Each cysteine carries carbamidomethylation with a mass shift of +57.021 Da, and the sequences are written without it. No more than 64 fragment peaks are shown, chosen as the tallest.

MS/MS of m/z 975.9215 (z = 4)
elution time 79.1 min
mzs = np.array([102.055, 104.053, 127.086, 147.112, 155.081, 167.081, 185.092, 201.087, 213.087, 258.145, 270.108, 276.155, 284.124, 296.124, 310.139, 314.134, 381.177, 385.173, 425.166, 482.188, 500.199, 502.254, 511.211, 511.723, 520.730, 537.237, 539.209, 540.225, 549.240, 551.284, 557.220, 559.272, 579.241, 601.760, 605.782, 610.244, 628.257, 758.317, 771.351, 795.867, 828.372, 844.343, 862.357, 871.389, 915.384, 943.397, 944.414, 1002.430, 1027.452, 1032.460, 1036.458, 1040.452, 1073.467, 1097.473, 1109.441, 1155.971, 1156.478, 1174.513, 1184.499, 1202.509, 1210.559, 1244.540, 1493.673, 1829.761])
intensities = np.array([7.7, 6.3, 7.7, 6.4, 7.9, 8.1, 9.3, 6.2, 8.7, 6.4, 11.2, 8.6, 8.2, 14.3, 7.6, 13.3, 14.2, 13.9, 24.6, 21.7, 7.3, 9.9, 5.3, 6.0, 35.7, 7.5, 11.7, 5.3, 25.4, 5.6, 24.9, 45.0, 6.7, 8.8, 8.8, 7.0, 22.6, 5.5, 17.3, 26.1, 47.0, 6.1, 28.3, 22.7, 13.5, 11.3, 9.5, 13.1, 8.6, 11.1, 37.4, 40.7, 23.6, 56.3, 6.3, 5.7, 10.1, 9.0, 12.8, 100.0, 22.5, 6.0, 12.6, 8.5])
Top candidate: EELRGGGGDMAEPSEAGDAPPDDGPPGELGPDGPDGPEEK
Conf.: 0.90
Mods: none | Elemental formula: C160H242N44O68S | Monoisotopic mass: 3899.6552 Da | Precursor mass error: +0.4 ppm | Bond coverage: 18 of 39 | Precursor neutral mass: 3899.657 Da | Order not fixed by the main ion series: E1-D9, P13-E15, A16-A19, P20-G24, P26-E28, P34-D35, P37-E38
Fragment annotation:
b12: 1202.509
y11: 1097.473
y8: 828.372
y5: 559.272
y10: 1040.452
y21++: 1036.458
y10++: 520.730
y16++: 795.867
y11++: 549.240
int PSEAGD: 557.220
int PPDD: 425.166
b11: 1073.467
b9: 871.389
y12: 1210.559
int PPDDG: 482.188
y7: 771.351
int EPS-H2O: 296.124
int DAPP: 381.177
int AEPS: 385.173
b19++: 915.384
int EPS: 314.134
b10: 1002.430
b12-H2O: 1184.499
y15: 1493.673
int PDGPDG: 539.209
y9: 943.397
int DGP: 270.108
b24++ isotope: 1156.478
y4: 502.254
int PS: 185.092
a12: 1174.513
b12++: 601.760
y12++: 605.782
int PD: 213.087
y2: 276.155
y21-H2O++: 1027.452
b19: 1829.761
int DAP: 284.124
int PS-H2O: 167.081
int GP: 155.081
int GP-CO: 127.086
a1: 102.055
int PPD: 310.139
b11++: 537.237
int PPDDGP: 579.241
y1: 147.112
y2-H2O: 258.145
M immonium: 104.053
int AE: 201.087
y10-H2O++: 511.723
b24++: 1155.971
int PPGELG: 551.284
b15++: 758.317

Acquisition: This one is from Homo sapiens. Recorded for this sample: method: Q Exactive, LC-MS/MS. Peptides were generated by digestion with trypsin. The technique used to fragment the peptides was HCD.